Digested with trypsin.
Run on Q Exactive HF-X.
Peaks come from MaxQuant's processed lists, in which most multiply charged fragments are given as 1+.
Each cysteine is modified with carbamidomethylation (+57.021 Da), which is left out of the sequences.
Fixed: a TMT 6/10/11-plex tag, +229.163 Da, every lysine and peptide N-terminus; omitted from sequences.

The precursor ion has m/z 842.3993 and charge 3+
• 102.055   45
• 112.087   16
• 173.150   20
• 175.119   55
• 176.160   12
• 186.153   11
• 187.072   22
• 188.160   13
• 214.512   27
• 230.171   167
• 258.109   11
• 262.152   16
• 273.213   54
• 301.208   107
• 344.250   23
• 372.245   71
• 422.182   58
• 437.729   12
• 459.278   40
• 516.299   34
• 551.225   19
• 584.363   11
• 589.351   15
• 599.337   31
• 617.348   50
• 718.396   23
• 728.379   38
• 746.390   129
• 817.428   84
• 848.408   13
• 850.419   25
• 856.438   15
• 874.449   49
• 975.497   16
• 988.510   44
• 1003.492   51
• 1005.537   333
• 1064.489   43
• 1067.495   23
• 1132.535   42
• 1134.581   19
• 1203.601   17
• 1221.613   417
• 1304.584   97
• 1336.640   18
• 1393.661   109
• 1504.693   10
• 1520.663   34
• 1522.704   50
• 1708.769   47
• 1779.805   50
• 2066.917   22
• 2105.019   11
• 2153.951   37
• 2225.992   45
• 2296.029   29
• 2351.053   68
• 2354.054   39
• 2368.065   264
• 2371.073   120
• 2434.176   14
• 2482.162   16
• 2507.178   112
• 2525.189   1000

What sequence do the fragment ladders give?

Precursor: m/z 842.3993; charge: 3+; neutral mass: 2524.176 Da.

Reading from the C-terminal end, the y series starts at water plus a proton (19.018):
y1 175.119: +156.101 = R
y2 262.152: +87.033 = S
y3 422.182: +160.030 = C(+57.02)
y4 551.225: +129.043 = E
y6 1005.537: +454.312 = a mass that would fit K(+229.16) + P
y7 1134.581: +129.044 = E
y8 1221.613: +87.032 = S
y9 1336.640: +115.027 = D
y10 1393.661: +57.021 = G
y11 1522.704: +129.043 = E
y(n) 1708.769: +186.065 = a mass that would fit W, or A + D, or E + G
y(n) 1779.805: +71.036 = A
y(n) 2066.917: +287.112 = a mass that would fit T + W
y(n) 2153.951: +87.034 = S
Last y ion to MH+: 371.23 = maybe A + A, after taking off the terminal +229.16

b series from the N-terminal end, starting value H+ (1.007):
b1 301.208: +300.201 = A with the terminal +229.16
b2 372.245: +71.037 = A
b3 459.278: +87.033 = S
b4 516.299: +57.021 = G
b5 617.348: +101.049 = T
b6 746.390: +129.042 = E
b7 817.428: +71.038 = A
b8 874.449: +57.021 = G
b9 1003.492: +129.043 = E
b10 1132.535: +129.043 = E
b12 1304.584: +172.049 = a mass that would fit D + G
b14 1520.663: +216.079 = a mass that would fit D + T, or E + S

Result: AASGTEAGEEGDSE<454.312>ECSR, incomplete where a mass is shown.

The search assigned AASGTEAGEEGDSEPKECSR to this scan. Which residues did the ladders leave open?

454.312: PK[TMT6plex], 454.311 by calculation
Whole peptide: calculated 2524.175 Da, measured 2524.176.

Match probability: 99%
Fragment ions: 175.119 y1, 262.152 y2, 422.182 y3, 551.225 y4, 1005.537 y6, 1134.581 y7, 1221.613 y8, 1336.640 y9, 1393.661 y10, 1522.704 y11, 1708.769 y13, 1779.805 y14, 2066.917 y17, 2153.951 y18, 301.208 b1, 372.245 b2, 459.278 b3, 516.299 b4, 617.348 b5, 746.390 b6, 817.428 b7, 874.449 b8, 1003.492 b9, 1132.535 b10, 1304.584 b12, 1520.663 b14, 988.510 y6-NH3, 1203.601 y8-H2O, 1504.693 y11-H2O, 599.337 b5-H2O, 728.379 b6-H2O, 856.438 b8-H2O, 273.213 a1, 344.250 a2, 589.351 a5, 718.396 a6, 975.497 a9, 2525.189 p, 187.072 int GE, 258.109 int EAG, 584.363 int EPK, 102.055 imm(E), 112.087 imm(R-NH3), 230.171 whole tag